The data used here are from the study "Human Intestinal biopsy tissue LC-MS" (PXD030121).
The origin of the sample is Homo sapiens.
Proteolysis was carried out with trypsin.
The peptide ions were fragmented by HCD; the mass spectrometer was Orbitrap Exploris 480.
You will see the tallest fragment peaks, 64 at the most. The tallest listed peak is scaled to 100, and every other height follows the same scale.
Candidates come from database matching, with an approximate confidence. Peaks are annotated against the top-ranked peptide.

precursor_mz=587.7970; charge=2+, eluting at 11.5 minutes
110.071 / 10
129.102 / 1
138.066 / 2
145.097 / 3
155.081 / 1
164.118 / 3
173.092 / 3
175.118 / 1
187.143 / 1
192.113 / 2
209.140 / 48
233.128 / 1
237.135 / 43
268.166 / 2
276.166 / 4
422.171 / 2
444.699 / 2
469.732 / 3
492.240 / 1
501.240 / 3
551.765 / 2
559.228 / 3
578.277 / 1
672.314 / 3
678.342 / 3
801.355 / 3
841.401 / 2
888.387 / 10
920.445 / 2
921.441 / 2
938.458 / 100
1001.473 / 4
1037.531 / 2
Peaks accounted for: Imm-H at 110.071 | y1 at 175.118 | a2 at 209.140 | b2 at 237.135 | y2 at 276.166 | y8^2+ at 469.732 | y4 at 492.240 | y6 at 678.342 | y7 at 841.401 | y8-H2O at 920.445 | y8 at 938.458 | y9 at 1037.531
Best hit: HVPYSVSETR
Certainty: 0.99
PTMs: none; Theoretical neutral mass: 1173.5778 Da; Explained intensity: 80%; Bond coverage: 7 of 9; Taxon: Homo sapiens